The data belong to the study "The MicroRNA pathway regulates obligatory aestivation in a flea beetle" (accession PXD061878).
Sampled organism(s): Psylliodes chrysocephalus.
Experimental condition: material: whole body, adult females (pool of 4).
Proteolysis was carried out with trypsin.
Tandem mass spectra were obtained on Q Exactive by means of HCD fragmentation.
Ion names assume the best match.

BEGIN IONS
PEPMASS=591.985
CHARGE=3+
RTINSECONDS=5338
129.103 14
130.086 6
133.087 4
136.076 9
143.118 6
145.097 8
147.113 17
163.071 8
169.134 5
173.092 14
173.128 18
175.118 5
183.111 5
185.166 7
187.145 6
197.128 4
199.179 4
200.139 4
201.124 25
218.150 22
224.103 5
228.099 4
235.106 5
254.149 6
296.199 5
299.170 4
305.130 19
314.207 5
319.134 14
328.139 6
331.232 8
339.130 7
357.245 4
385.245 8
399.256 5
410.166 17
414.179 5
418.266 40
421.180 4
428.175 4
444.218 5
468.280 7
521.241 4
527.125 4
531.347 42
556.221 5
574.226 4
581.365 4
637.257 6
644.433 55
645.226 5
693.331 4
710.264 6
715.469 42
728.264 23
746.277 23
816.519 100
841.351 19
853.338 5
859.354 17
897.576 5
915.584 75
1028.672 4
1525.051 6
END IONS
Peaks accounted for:
  147.113 y1
  218.150 y2
  331.232 y3
  418.266 y4
  531.347 y5
  644.433 y6
  715.469 y7
  816.519 y8
  915.584 y9
  1028.672 y10
  428.175 b5
  645.226 b7
  746.277 b8
  859.354 b9
  129.103 y1-18
  130.086 y1-17
  200.139 y2-18
  201.124 y2-17
  314.207 y3-17
  897.576 y9-18
  339.130 b4-18
  410.166 b5-18
  728.264 b8-18
  841.351 b9-18
  145.097 TA-28 internal
  173.092 TA internal
  385.245 IVTA internal
  399.256 TALL internal
  574.226 PSAGC(+57.02)T internal
Call: DGPSAGC(+57.02)TIVTALLSLAK
P(correct): 99%
PTMs: carbamidomethylation on C7
Calculated monoisotopic mass: 1772.9342 Da
Explained intensity: 74%
Bond coverage: 12 of 17
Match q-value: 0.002
Species: Psylliodes chrysocephalus